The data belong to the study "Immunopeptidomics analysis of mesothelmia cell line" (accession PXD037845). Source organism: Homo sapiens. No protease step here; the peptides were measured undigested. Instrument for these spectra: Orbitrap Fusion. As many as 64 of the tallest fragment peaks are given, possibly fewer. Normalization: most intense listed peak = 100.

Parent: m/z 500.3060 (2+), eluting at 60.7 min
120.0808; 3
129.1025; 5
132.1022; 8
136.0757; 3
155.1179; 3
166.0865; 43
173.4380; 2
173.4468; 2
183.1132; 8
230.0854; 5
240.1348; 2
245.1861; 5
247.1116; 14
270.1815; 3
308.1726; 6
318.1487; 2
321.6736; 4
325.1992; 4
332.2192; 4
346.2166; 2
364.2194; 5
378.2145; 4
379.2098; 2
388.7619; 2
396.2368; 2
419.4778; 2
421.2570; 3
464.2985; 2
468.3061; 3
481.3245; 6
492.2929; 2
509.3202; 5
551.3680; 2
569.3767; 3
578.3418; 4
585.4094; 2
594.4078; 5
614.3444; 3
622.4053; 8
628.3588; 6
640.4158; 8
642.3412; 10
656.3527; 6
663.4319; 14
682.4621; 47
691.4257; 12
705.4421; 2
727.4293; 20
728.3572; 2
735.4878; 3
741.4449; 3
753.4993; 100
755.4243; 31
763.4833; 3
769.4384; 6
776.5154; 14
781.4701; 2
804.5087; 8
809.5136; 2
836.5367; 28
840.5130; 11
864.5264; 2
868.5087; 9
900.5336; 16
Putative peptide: VM(+15.99)APRALLL
ID confidence: high, 99%
Modified residues: oxidation on M2; Monoisotopic mass: 998.5947 Da; Protein's organism: Homo sapiens; Observed mass: 998.597 Da; Residues whose order the peaks leave open: R5-A6
Marked peaks: y1 = 132.10 | b2-CH4SO = 183.11 | y2 = 245.19 | b2 = 247.11 | b3 = 318.15 | b6++ = 321.67 | internal APR = 325.20 | b7++ = 378.21 | internal APRA = 396.24 | p-CH4SO++ = 468.31 | internal PRALL = 551.37 | b6-CH4SO = 578.34 | y5 = 585.41 | a6 = 614.34 | b6 = 642.34 | y6 = 682.46 | b7-CH4SO = 691.43 | a7 = 727.43 | y7 = 753.50 | b7 = 755.42 | b8-CH4SO = 804.51 | y8-CH4SO = 836.54 | a8 = 840.51 | b8 = 868.51 | y8 = 900.53